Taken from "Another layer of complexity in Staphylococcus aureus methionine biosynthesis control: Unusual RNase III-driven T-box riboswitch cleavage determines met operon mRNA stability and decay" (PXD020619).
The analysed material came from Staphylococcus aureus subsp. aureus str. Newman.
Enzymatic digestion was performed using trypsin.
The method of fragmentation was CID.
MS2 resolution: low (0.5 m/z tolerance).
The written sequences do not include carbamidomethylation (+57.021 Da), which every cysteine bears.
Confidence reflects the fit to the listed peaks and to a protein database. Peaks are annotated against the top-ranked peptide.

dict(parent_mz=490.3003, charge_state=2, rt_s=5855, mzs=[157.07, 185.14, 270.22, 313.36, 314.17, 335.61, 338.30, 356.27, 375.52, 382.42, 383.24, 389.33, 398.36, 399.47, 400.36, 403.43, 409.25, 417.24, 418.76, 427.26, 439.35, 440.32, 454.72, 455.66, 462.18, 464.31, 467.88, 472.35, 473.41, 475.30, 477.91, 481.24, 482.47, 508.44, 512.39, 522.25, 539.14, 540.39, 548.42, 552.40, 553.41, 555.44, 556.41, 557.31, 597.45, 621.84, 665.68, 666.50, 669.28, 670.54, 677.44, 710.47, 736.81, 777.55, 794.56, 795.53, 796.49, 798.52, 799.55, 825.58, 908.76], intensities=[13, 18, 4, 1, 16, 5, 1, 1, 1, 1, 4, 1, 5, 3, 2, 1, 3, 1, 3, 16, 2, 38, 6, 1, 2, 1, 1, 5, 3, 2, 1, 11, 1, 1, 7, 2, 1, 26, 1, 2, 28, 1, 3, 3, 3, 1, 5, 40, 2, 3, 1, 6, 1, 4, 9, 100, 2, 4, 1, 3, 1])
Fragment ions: 270.22 [y2 +DK[+8.0142]]; 383.24 [y3 +L]; 440.32 [y4 +G]; 553.41 [y5 +L]; 666.50 [y6 +I]; 795.53 [y7 +E]; 398.36 [y7++]; 185.14 [b2 +AL]; 314.17 [b3 +E]; 427.26 [b4 +I]; 540.39 [b5 +L]; 597.45 [b6 +G]; 710.47 [b7 +L]; 825.58 [b8 +D]; 777.55 [y7-H2O]; 409.25 [b4-H2O]; 157.07 [a2]; 512.39 [a5]; 481.24 [prec-H2O++]; 796.49 [y7 iso1]
Top candidate: ALEILGLDK[+8.0142]
How sure: 99%
Mods: a heavy SILAC label on K9 | Elemental formula: C38[13C]6H78N8[15N]2O14 | Intensity explained: 79% | Bond coverage: 7 of 8 | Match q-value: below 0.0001 | From protein: Acid sugar phosphatase (nagD, Q99VE8) | Location: 191-199 | Measured neutral mass: 978.586 Da | Stretches of unproven order: A1-L2